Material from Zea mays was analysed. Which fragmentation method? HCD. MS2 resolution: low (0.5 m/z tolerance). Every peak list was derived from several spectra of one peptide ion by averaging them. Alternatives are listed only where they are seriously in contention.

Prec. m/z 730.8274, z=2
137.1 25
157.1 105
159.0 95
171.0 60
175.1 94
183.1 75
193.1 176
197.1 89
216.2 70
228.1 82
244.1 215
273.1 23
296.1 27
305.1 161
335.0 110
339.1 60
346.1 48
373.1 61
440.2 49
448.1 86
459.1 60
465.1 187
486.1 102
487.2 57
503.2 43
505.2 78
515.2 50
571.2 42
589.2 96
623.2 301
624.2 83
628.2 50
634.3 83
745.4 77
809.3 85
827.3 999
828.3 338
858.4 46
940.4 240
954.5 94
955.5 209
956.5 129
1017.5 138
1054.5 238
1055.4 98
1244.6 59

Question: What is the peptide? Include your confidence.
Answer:
1. GEGYNIGFGTC[Carbamidomethyl]TGK, probability 99%

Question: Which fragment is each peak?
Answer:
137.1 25 unassigned
157.1 105 unassigned
159.0 95 a2
171.0 60 unassigned
175.1 94 unassigned
183.1 75 unassigned
193.1 176 unassigned
197.1 89 unassigned
216.2 70 a3
228.1 82 unassigned
244.1 215 b3
273.1 23 unassigned
296.1 27 unassigned
305.1 161 y3
335.0 110 unassigned
339.1 60 unassigned
346.1 48 unassigned
373.1 61 unassigned
440.2 49 unassigned
448.1 86 y4-NH3
459.1 60 unassigned
465.1 187 y4
486.1 102 unassigned
487.2 57 unassigned
503.2 43 b5-H2O
505.2 78 unassigned
515.2 50 unassigned
571.2 42 unassigned
589.2 96 unassigned
623.2 301 y6
624.2 83 y6 M+1
628.2 50 unassigned
634.3 83 b6
745.4 77 unassigned
809.3 85 y8-H2O
827.3 999 y8
828.3 338 y8 M+1
858.4 46 unassigned
940.4 240 y9
954.5 94 unassigned
955.5 209 unassigned
956.5 129 unassigned
1017.5 138 unassigned
1054.5 238 y10
1055.4 98 y10 M+1
1244.6 59 unassigned